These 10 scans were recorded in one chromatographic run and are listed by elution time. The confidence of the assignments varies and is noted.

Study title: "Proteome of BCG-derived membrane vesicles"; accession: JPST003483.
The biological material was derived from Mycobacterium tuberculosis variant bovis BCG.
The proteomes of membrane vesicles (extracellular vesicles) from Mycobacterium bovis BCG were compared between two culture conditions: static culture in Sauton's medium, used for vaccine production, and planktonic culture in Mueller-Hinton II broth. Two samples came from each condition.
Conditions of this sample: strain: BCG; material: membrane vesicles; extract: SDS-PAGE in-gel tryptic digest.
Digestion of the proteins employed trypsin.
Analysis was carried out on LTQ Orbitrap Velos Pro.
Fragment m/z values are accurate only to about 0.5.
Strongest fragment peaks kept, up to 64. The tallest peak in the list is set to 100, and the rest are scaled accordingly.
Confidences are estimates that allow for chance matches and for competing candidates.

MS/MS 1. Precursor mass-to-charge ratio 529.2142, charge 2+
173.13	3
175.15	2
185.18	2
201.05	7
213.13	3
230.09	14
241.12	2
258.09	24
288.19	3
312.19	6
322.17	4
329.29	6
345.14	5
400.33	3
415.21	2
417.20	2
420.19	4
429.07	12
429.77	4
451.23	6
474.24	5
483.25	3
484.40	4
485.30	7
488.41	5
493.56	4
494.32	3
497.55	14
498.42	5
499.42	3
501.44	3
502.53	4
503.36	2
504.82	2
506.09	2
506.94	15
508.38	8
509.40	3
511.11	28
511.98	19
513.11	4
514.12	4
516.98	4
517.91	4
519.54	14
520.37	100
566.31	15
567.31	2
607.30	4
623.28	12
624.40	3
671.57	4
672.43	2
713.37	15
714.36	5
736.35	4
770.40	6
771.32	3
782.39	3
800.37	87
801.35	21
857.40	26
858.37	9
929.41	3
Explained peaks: 175.15 (y1+), 322.17 (y2+), 451.23 (y3+), 566.31 (y4+), 713.37 (y5+), 800.37 (y6+), 929.41 (y7+), 258.09 (b2+), 345.14 (b3+), 607.30 (b5+), 736.35 (b6+), 782.39 (y6-H2O+), 474.24 (b4-H2O+), 230.09 (a2+), 520.37 (precursor-H2O++), 567.31 (y4+ isotope), 714.36 (y5+ isotope), 801.35 (y6+ isotope)
Putative peptide: (+57.02)-AESFDEM(+15.99)R
Estimated confidence: 50%
Close rivals: AE(+57.02)SFDEM(+15.99)R [20%]; something else [30%]

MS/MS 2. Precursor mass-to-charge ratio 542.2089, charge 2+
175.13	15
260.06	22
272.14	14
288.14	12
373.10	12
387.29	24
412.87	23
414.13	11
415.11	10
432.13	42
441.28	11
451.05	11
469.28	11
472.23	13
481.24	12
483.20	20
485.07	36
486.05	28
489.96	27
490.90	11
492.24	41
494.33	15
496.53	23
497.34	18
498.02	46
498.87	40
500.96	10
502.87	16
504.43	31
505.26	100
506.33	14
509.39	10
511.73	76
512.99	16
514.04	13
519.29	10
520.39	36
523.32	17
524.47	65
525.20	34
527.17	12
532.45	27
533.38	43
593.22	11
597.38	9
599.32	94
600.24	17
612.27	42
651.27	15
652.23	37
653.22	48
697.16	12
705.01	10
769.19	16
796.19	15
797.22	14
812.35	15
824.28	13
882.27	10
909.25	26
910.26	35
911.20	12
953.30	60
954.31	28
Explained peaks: 175.13 (y1+), 288.14 (y2+), 387.29 (y3+), 599.32 (y5+), 824.28 (y7+), 412.87 (y7++), 260.06 (b2+), 485.07 (b4+), 697.16 (b6+), 796.19 (b7+), 909.25 (b8+), 533.38 (precursor-H2O++), 600.24 (y5+ isotope)
Putative peptide: MQGDPDVLR and an iron(III) ion in place of three protons (+52.911 Da), position not fixed by the fragments
Estimated confidence: 90%
Protein: Bacterioferritin BfrA (bfr, P9WPQ9)
Residues: 1-9

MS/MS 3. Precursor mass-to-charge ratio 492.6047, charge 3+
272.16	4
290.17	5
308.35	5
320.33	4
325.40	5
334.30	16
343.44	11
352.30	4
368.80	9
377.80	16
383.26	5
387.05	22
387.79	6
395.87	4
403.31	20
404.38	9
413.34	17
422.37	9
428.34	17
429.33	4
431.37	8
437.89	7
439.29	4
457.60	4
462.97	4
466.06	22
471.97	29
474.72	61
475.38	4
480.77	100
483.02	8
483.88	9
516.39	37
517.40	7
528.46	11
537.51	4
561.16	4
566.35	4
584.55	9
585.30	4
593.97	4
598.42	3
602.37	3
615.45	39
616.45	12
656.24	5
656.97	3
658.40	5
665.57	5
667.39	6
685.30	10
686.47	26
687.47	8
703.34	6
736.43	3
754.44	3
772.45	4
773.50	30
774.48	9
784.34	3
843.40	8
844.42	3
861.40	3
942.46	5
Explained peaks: 290.17 (y2+), 403.31 (y3+), 516.39 (y4+), 615.45 (y5+), 686.47 (y6+), 773.50 (y7+), 437.89 (y8++), 602.37 (b5+), 703.34 (b6+), 352.30 (b6++), 395.87 (b7++), 861.40 (b8+), 431.37 (b8++), 480.77 (b9++), 593.97 (b11++), 272.16 (y2-H2O+), 598.42 (y5-NH3+), 843.40 (b8-H2O+), 422.37 (b8-H2O++), 942.46 (b9-H2O+), 471.97 (b9-H2O++), 528.46 (b10-H2O++), 517.40 (y4+ isotope), 616.45 (y5+ isotope), 687.47 (y6+ isotope), 774.48 (y7+ isotope)
Putative peptide: EKQDTTSAVLLE(+14.02)K
Estimated confidence: 85%
Close rivals: something else [15%]
Error: +3.0 ppm
Protein: Bacterioferritin BfrA (bfr, P9WPQ9)
Residues: 110-122

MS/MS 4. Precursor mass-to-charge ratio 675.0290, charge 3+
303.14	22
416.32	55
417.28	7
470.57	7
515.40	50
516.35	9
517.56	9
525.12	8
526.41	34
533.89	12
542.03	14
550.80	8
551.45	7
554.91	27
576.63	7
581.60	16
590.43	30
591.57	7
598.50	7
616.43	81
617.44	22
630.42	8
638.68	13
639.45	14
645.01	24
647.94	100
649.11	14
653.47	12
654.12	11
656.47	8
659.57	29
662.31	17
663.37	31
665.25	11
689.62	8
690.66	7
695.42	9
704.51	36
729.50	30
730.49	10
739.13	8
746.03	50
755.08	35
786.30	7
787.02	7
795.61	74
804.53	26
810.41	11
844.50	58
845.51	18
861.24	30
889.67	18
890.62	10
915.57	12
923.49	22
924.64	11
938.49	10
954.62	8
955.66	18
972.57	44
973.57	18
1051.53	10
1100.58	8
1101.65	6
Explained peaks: 303.14 (y3+), 416.32 (y4+), 515.40 (y5+), 616.43 (y6+), 729.50 (y7+), 844.50 (y8+), 915.57 (y9+), 972.57 (y10+), 1100.58 (y11+), 550.80 (y11++), 955.66 (y18++), 810.41 (b7+), 923.49 (b8+), 1051.53 (b9+), 526.41 (b9++), 554.91 (b10++), 590.43 (b11++), 647.94 (b12++), 704.51 (b13++), 755.08 (b14++), 804.53 (b15++), 889.67 (b17++), 954.62 (y10-H2O+), 542.03 (y11-H2O++), 695.42 (b13-H2O++), 746.03 (b14-H2O++), 795.61 (b15-H2O++), 417.28 (y4+ isotope), 516.35 (y5+ isotope), 617.44 (y6+ isotope), 730.49 (y7+ isotope), 845.51 (y8+ isotope), 924.64 (b8+ isotope), 973.57 (y10+ isotope), 1101.65 (y11+ isotope)
Putative peptide: IDGTH(+57.02)QTLQGADLTVIGAR
Estimated confidence: 50%
Close rivals: (+57.02)-IDGTHQTLQGADLTVIGAR [15%]; ID(+57.02)GTHQTLQGADLTVIGAR [5%]; something else [30%]

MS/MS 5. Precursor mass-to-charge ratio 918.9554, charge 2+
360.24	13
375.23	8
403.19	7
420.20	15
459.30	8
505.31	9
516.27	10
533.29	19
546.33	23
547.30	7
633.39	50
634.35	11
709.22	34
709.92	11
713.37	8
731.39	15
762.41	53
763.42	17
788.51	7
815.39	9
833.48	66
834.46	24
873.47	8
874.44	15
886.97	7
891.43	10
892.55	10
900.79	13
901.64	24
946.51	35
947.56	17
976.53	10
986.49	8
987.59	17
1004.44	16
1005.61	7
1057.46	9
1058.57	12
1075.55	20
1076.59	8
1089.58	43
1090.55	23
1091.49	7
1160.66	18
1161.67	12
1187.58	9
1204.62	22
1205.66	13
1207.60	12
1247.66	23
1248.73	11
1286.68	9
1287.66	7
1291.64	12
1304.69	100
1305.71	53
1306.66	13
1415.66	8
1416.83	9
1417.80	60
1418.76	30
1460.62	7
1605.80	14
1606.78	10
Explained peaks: 360.24 (y3+), 459.30 (y4+), 546.33 (y5+), 633.39 (y6+), 762.41 (y7+), 833.48 (y8+), 946.51 (y9+), 1089.58 (y10+), 1160.66 (y11+), 1247.66 (y12+), 1304.69 (y13+), 1417.80 (y14+), 709.22 (y14++), 420.20 (b4+), 533.29 (b5+), 891.43 (b9+), 1004.44 (b10+), 1075.55 (b11+), 1204.62 (b12+), 1291.64 (b13+), 1605.80 (b16+), 815.39 (y8-H2O+), 1286.68 (y13-H2O+), 403.19 (b4-NH3+), 516.27 (b5-NH3+), 731.39 (b8-NH3+), 873.47 (b9-H2O+), 874.44 (b9-NH3+), 986.49 (b10-H2O+), 987.59 (b10-NH3+), 1058.57 (b11-NH3+), 1187.58 (b12-NH3+), 1460.62 (b15-NH3+), 505.31 (a5+), 976.53 (a10+), 547.30 (y5+ isotope), 634.35 (y6+ isotope), 763.42 (y7+ isotope), 834.46 (y8+ isotope), 947.56 (y9+ isotope), 1005.61 (b10+ isotope), 1076.59 (b11+ isotope), 1090.55 (y10+ isotope), 1161.67 (y11+ isotope), 1205.66 (b12+ isotope), 1248.73 (y12+ isotope), 1305.71 (y13+ isotope), 1418.76 (y14+ isotope), 1606.78 (b16+ isotope)
Putative peptide: YANAIGSAE(+14.02)LAESSVQGR
Estimated confidence: 90%
Error: -2.8 ppm
Protein: PspA protein (pspA, P9WHP5)
Residues: 197-214

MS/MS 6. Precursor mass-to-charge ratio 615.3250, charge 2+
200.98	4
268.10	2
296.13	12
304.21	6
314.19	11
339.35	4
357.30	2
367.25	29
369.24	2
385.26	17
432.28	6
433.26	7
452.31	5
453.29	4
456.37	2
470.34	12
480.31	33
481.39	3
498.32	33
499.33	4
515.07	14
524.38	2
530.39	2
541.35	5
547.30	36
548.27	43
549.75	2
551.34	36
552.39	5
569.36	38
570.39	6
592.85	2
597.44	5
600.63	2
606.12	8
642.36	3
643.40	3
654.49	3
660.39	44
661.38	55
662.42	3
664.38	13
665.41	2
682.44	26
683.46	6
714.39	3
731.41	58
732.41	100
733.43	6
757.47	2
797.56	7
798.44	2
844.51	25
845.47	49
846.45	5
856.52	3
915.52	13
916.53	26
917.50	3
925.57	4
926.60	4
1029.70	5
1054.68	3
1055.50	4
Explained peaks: 304.21 (y2+), 433.26 (y3+), 548.27 (y4+), 661.38 (y5+), 732.41 (y6+), 845.47 (y7+), 916.53 (y8+), 1029.70 (y9+), 314.19 (b3+), 385.26 (b4+), 498.32 (b5+), 569.36 (b6+), 682.44 (b7+), 797.56 (b8+), 926.60 (b9+), 1055.50 (b10+), 643.40 (y5-H2O+), 714.39 (y6-H2O+), 296.13 (b3-H2O+), 367.25 (b4-H2O+), 480.31 (b5-H2O+), 664.38 (b7-H2O+), 357.30 (a4+), 470.34 (a5+), 541.35 (a6+), 654.49 (a7+), 481.39 (b5-H2O+ isotope), 499.33 (b5+ isotope), 570.39 (b6+ isotope), 662.42 (y5+ isotope), 665.41 (b7-H2O+ isotope), 683.46 (b7+ isotope), 733.43 (y6+ isotope), 798.44 (b8+ isotope), 846.45 (y7+ isotope), 917.50 (y8+ isotope)
Putative peptide: EALALALDQ(+0.98)ER
Estimated confidence: 95%
Error: +4.5 ppm
Protein: Bacterioferritin BfrB (bfrB, P9WNE5)
Residues: 90-100

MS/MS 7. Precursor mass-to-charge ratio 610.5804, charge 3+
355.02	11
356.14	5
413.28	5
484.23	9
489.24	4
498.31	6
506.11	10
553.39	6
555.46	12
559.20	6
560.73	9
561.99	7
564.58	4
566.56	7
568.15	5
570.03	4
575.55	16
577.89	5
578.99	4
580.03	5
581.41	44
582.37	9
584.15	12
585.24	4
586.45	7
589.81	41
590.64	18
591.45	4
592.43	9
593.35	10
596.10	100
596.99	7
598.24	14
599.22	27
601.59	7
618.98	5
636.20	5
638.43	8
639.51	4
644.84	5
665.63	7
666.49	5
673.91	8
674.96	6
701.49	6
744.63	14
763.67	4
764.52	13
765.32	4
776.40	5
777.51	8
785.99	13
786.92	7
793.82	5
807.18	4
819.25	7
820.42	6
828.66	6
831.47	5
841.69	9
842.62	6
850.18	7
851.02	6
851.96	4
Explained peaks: 413.28 (y3+), 484.23 (y4+), 555.46 (y5+), 785.99 (y13++), 489.24 (b4+), 581.41 (b9++)
Putative peptide: MQDNWGFTELAAHTR + an iron(III) ion in place of three protons (+52.911 Da) (site open)
Estimated confidence: 40%
Close rivals: something else [60%]

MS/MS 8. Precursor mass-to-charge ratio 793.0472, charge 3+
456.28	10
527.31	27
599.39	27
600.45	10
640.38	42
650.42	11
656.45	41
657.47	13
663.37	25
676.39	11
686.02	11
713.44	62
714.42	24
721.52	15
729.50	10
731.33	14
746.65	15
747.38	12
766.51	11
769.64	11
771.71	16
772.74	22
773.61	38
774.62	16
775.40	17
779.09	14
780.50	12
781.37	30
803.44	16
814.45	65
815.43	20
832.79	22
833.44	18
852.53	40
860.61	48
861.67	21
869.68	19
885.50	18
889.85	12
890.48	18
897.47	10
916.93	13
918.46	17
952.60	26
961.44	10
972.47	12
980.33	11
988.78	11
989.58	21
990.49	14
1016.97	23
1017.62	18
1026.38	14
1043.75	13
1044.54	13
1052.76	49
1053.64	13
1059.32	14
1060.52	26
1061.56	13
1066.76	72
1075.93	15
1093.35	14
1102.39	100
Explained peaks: 599.39 (y5+), 656.45 (y6+), 713.44 (y7+), 814.45 (y8+), 885.50 (y9+), 972.47 (y10+), 869.68 (y17++), 961.44 (y19++), 456.28 (b4+), 527.31 (b5+), 640.38 (b6+), 803.44 (b7+), 918.46 (b8+), 989.58 (b9+), 1060.52 (b10+), 889.85 (b18++), 1052.76 (b21++), 1102.39 (b22++), 773.61 (b15-H2O++), 852.53 (b17-H2O++), 600.45 (y5+ isotope), 657.47 (y6+ isotope), 714.42 (y7+ isotope), 815.43 (y8+ isotope), 990.49 (b9+ isotope), 1061.56 (b10+ isotope)
Putative peptide: (+57.02)-VAVEALYDAADDDSATGGPDLVR
Estimated confidence: 65%
Close rivals: something else [35%]

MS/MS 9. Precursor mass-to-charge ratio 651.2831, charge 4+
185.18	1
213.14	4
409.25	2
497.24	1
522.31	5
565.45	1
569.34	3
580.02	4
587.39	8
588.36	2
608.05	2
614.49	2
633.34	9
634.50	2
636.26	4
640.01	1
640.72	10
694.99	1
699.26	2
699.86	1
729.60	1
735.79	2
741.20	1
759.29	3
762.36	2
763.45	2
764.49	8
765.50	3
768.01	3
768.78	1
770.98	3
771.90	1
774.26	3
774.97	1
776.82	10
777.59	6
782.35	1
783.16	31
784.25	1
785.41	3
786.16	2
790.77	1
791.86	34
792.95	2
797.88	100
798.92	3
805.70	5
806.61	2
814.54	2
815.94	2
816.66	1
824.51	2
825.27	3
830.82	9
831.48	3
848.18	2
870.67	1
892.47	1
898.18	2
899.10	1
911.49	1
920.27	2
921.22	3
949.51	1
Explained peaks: 522.31 (y4+), 764.49 (y6+), 830.82 (y20+++), 213.14 (b2+), 633.34 (y5-H2O+), 634.50 (y5-H2O+ isotope), 765.50 (y6+ isotope)
Putative peptide: IVADEEEHIDYLETQLELM(+15.99)DK with an iron(III) ion in place of three protons (+52.911 Da); the site is not settled
Estimated confidence: 40%
Close rivals: something else [60%]

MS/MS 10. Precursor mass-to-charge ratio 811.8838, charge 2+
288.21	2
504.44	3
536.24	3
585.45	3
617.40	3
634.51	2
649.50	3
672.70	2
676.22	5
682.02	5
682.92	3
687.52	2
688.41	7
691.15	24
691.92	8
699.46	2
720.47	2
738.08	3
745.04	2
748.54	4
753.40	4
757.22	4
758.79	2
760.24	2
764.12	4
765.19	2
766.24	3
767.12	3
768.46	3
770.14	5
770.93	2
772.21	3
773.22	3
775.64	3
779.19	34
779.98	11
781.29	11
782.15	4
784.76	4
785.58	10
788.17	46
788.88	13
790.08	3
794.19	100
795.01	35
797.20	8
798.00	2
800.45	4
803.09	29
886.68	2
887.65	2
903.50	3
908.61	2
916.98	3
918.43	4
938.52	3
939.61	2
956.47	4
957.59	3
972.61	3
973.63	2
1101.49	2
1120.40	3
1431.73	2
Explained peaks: 288.21 (y2+), 504.44 (y4+), 617.40 (y5+), 688.41 (y6+), 903.50 (y8+), 691.15 (y12++), 918.43 (b8-NH3+), 1101.49 (b10-H2O+), 1431.73 (b13-NH3+), 803.09 (precursor-H2O++)
Putative peptide: EIPDVISQALSELR with an iron(III) ion in place of three protons (+52.911 Da) (unlocalised)
Estimated confidence: 40%
Close rivals: something else [60%]